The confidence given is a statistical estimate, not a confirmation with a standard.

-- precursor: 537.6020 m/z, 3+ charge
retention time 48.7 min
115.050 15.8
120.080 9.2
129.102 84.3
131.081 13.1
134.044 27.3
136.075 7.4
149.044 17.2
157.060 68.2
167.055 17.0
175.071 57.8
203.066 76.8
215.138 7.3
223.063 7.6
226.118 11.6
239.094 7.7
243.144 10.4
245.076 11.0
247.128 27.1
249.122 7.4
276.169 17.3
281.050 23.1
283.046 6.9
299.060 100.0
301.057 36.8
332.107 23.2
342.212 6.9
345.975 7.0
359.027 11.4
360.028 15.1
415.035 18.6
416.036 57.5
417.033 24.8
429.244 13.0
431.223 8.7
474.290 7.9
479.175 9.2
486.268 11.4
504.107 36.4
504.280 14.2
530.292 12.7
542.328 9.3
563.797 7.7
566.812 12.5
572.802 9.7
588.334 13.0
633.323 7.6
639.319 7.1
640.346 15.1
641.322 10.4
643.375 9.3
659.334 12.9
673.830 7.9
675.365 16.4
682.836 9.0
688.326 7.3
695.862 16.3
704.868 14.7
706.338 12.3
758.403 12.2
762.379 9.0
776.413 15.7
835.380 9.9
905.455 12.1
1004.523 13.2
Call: SDEFKVETSNKVLD (prob. 99%)
Chemical formula: C69H111N17O27
Backbone bonds with an ion: 12 of 13
Protein match: Disintegrin and metalloproteinase domain-containing protein 10 (ADAM10, O14672)
Observed mass: 1609.784 Da
Explained peaks: 120.080 -> imm. F; 134.044 -> y1; 175.071 -> a2; 203.066 -> b2; 247.128 -> y2; 332.107 -> b3; 342.212 -> int. NKV; 429.244 -> int. SNKV; 431.223 -> int. TSNK; 474.290 -> y4; 479.175 -> b4; 504.280 -> int. EFKV; 566.812 -> y10 2+; 588.334 -> y5; 640.346 -> y11 2+; 673.830 -> b12-H2O 2+; 675.365 -> y6; 682.836 -> b12 2+; 688.326 -> b6-H2O; 695.862 -> y12-H2O 2+; 704.868 -> y12 2+; 706.338 -> b6; 758.403 -> y7-H2O; 762.379 -> y13 2+; 776.413 -> y7; 835.380 -> b7; 905.455 -> y8; 1004.523 -> y9

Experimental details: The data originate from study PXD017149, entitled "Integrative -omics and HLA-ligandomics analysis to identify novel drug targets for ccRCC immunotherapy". The sample originates from Homo sapiens. Sample conditions: material: tumor tissue; clinical group: clear cell renal cell carcinoma; extract: HLA class II peptides (Tü39 and L243 immunoprecipitation). Digestion enzyme: none used. Acquisition details: instrument LTQ Orbitrap, fragmentation HCD.